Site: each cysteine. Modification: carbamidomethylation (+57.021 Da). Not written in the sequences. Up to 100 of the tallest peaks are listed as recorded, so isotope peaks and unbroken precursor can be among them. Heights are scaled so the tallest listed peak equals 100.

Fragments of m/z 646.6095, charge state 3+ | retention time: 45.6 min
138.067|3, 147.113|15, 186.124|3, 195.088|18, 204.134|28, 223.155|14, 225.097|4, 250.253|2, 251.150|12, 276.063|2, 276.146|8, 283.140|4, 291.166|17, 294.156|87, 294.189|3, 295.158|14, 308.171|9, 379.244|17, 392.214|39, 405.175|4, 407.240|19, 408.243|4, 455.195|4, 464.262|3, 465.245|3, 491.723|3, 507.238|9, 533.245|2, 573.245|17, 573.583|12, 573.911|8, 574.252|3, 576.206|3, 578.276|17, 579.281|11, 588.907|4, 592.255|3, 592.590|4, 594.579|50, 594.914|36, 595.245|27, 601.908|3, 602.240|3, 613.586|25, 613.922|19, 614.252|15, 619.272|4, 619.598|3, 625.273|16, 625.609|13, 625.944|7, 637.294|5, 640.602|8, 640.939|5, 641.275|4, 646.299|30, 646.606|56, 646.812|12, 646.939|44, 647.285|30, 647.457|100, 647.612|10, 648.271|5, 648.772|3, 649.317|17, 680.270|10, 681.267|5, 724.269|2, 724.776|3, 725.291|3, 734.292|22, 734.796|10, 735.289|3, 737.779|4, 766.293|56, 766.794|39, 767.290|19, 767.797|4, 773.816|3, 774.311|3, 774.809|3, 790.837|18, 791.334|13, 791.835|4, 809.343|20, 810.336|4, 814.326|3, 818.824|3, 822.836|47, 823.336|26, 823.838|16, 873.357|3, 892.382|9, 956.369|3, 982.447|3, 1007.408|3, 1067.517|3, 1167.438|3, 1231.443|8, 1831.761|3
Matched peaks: 147.113 y1+, 204.134 y2+, 291.166 y3+, 392.214 y4+, 507.238 y5+, 578.276 y6+, 649.317 y7+, 809.343 y8+, 405.175 y8++, 956.369 y9+, 1231.443 y11+, 680.270 y12++, 737.779 y13++, 766.293 y14++, 822.836 y15++, 594.579 y16+++, 613.586 y17+++, 294.156 b3+, 407.240 b4+, 464.262 b5+, 982.447 b9+, 491.723 b9++, 773.816 b14++, 186.124 y2-H2O+, 892.382 y9-CH4SO+, 1007.408 y10-CH4SO+, 1167.438 y11-CH4SO+, 648.271 y12-CH4SO++, 734.292 y14-CH4SO++, 790.837 y15-CH4SO++, 814.326 y15-NH3++, 276.146 b3-H2O+, 379.244 a4+, 625.273 prec-CH4SO+++, 640.602 prec-H2O+++, 646.606 prec+++, 195.088 internal GH, 223.155 internal HI-CO, 251.150 internal HI, 276.063 internal CD, 308.171 internal GHI, 295.158 b3+ isotope, 408.243 b4+ isotope, 579.281 y6+ isotope, 594.914 y16+++ isotope, 595.245 y16+++ 2nd isotope, 613.922 y17+++ isotope, 614.252 y17+++ 2nd isotope, 625.609 prec-CH4SO+++ isotope, 625.944 prec-CH4SO+++ 2nd isotope, 640.939 prec-H2O+++ isotope, 641.275 prec-H2O+++ 2nd isotope, 646.939 prec+++ isotope, 648.772 y12-CH4SO++ isotope, 734.796 y14-CH4SO++ isotope, 766.794 y14++ isotope, 767.290 y14++ 2nd isotope, 767.797 y14++ 3rd isotope, 774.311 b14++ isotope, 774.809 b14++ 2nd isotope, 791.334 y15-CH4SO++ isotope, 791.835 y15-CH4SO++ 2nd isotope, 823.336 y15++ isotope, 823.838 y15++ 2nd isotope
Match: VGHIGDKCDM[Oxidation]CAADTSGK
Est. probability: 99%
PTMs: oxidation on M10 | Molecular formula: C75H124N24O30S3 | Theoretical neutral mass: 1936.8077 Da | Explained intensity: 77% | Cleavages seen: 16 of 17 | Protein: Laminin subunit beta-1 (NEMVEDRAFT_v1g187372, A7S9X8) | Protein positions: 1136-1153 | Species: Nematostella vectensis | Stretches of unproven order: C8-D9

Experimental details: Sampled organism(s): Nematostella vectensis. Proteins were digested with trypsin. Acquisition details: instrument Q Exactive, fragmentation HCD.